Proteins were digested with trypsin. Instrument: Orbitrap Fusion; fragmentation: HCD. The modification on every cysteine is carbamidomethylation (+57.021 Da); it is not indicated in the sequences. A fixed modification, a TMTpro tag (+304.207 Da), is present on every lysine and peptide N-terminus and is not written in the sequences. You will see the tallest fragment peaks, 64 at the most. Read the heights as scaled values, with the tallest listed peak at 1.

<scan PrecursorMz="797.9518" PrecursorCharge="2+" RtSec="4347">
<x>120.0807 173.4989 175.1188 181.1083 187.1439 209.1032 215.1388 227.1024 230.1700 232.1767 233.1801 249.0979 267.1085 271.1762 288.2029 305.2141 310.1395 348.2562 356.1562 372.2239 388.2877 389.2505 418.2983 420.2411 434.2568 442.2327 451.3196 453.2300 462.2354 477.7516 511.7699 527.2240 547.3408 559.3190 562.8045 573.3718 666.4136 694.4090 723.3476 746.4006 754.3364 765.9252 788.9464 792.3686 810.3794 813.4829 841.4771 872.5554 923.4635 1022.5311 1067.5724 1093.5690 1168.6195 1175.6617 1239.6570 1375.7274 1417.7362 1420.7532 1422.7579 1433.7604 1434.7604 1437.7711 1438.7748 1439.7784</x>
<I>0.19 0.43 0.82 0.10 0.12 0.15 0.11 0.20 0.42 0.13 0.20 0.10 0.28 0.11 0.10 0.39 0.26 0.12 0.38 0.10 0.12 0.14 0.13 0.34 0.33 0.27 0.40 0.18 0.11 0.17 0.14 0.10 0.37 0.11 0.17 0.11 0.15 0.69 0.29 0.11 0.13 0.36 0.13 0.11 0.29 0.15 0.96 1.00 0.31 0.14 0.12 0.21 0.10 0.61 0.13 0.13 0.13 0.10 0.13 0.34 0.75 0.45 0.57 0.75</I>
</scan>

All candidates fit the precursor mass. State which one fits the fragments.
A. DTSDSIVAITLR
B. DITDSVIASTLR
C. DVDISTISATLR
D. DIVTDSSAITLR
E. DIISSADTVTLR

A
b and y ions that find a matching peak: 12 for A, 5 for B, 5 for C, 8 for D and 5 for E.

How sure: almost certain
Fragment ions: 175.1188: y1, 271.1762: y2-NH3, 288.2029: y2, 305.2141: whole tag, 372.2239: y3-NH3, 389.2505: y3, 420.2411: b1, 573.3718: y5, 723.3476: b4, 788.9464: precursor-H2O²⁺, 792.3686: b5-H2O, 810.3794: b5, 872.5554: y8, 923.4635: b6, 1022.5311: b7, 1093.5690: b8, 1175.6617: y11
Apparently also in the isolation window: ELFFPETAHEA (2+, m/z 797.91): 356.1562: y3, 547.3408: b2, 694.4090: b3, 754.3364: y7, 841.4771: b4, 1067.5724: b6, 1168.6195: b7, 1239.6570: b8